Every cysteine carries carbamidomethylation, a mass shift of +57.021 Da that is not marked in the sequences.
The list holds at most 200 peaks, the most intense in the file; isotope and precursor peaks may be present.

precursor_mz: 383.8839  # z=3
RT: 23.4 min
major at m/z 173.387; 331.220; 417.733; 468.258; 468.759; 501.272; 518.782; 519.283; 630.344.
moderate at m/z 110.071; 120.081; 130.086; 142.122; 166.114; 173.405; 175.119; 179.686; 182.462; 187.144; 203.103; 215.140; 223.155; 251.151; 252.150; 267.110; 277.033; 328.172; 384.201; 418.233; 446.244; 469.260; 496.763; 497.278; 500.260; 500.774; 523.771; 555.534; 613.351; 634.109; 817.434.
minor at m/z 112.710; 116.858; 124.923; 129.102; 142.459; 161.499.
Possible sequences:
  ITTGFLADRR, 99%
Molecular formula: C50H84N16O15; Error: -0.3 ppm; Bond coverage: 6 of 9; Organism: Ferrimicrobium acidiphilum
Labelled peaks:
120.081  F immonium
166.114  y2++
175.119  y1+
187.144  a2+
203.103  internal-TT
215.140  b2+
331.220  y2+
417.733  y7++
418.233  y7++ isotope
446.244  y3+
468.258  y8++
468.759  y8++ isotope
469.260  y8++ 2nd isotope
500.260  y4-NH3+
518.782  y9++
519.283  y9++ isotope
817.434  y7-NH3+

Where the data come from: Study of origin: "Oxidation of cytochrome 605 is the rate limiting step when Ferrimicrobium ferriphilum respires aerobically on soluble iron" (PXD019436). Derived from Ferrimicrobium acidiphilum DSM 19497. Sample conditions: run type: fraction series; strain: DSM 19497; material: cells; fraction: basic reverse phase fraction 11. The proteins were cleaved with trypsin. Instrument and fragmentation method: Orbitrap Fusion, HCD.